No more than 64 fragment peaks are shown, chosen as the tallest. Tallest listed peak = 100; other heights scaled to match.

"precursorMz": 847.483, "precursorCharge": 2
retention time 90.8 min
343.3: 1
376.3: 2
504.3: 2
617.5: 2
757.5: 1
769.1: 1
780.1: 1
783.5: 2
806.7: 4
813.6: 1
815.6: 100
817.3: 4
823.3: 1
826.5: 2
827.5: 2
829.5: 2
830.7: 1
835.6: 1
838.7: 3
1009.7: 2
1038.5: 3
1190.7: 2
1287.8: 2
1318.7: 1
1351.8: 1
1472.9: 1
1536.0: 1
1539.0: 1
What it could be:
- [TMT6plex]-IGSNM[Oxidation]ESLLQK[TMT6plex] (90%)
Elemental formula: C67[13C]8H130N16[15N]2O23S | Calculated mass: 1692.9486 Da | Share of listed intensity explained: 6%
Identified fragments: b1 at 343.3, y1 at 376.3, y3 at 617.5, p-H2O^2+ at 838.7, b10 at 1318.7

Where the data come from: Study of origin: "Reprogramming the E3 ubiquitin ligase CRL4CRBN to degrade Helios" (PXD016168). The sample originates from Homo sapiens. Sample conditions: run type: fraction series; strain: Jurkat; material: cells; health: T-cell acute lymphoblastic leukemia cell line; time: 4 hours; tmt channels: vehicle (DMSO) x3, ALV1 1 µM, ALV2 1 µM; fraction: 18. The digesting enzyme was trypsin. Instrument: Orbitrap Fusion Lumos (fragmentation by CID). Fragment m/z values are accurate only to about 0.5.